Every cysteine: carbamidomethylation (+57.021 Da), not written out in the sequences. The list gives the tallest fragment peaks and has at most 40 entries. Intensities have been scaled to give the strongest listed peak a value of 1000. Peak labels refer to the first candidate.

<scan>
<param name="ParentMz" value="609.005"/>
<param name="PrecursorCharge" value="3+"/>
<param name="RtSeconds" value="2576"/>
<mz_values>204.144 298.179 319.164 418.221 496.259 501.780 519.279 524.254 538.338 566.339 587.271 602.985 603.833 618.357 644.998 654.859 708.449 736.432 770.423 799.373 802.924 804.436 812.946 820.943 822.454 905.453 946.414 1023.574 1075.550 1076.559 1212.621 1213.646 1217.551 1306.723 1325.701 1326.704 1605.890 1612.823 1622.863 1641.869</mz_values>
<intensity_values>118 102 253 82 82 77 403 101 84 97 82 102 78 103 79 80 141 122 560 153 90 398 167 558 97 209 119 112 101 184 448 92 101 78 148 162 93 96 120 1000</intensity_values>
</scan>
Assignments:
319.16  y3 +N[Deamidated]GK
519.28  y5 +TV
618.36  y6 +V
905.45  y9 +TGE
1075.55  y11 +GL
1212.62  y12 +H
1325.70  y13 +L
770.42  y15 2+ +TI
820.94  y16 2+ +T
1306.72  b13
1622.86  y16-H2O
802.92  b16-NH3 2+
1326.70  y13 13C
ID: AITTILHGLTGEVTVN[Deamidated]GK
Assignment confidence: 95%
Matched intensity: 44%
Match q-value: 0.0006
Protein match: Copper-containing nitrite reductase (SAMN05444388_105164, A0A1M5NZE9)
Stretches of unproven order: A1-I2, T4-I5, G8-L9, T10-E12, T14-V15, N16-K18

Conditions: In terms of species, the sample is from Flavobacterium johnsoniae. Digestion: trypsin. These spectra were measured on timsTOF Pro.